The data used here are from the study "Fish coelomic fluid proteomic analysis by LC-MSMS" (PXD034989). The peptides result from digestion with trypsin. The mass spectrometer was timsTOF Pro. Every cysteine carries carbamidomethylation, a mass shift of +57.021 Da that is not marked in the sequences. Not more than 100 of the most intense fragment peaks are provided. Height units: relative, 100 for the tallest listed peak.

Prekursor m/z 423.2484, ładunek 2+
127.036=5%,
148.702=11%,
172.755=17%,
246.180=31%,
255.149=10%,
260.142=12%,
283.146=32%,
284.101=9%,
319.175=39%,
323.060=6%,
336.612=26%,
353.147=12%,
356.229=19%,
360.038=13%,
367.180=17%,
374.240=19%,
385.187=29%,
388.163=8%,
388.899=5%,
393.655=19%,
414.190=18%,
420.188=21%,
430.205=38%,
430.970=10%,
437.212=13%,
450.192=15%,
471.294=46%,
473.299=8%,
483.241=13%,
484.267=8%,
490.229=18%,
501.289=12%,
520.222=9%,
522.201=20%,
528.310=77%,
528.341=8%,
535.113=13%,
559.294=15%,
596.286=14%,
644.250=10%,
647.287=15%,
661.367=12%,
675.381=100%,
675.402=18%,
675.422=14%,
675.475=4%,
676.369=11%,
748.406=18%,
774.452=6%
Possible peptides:
1. AVFGPQVK (firm)
Monoisotopic mass: 844.4807 Da; Cleavages seen: 6 of 7; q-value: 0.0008; Protein: Zona pellucida sperm-binding protein 4-like (LOC116065541, A0A8D0A457); Protein positions: 43-50; Order taken from the database: V7-K8
Explained peaks: y(2) 246.180 | y(3)-H2O 356.229 | y(3) 374.240 | y(4) 471.294 | y(5) 528.310 | y(6) 675.381 | y(7) 774.452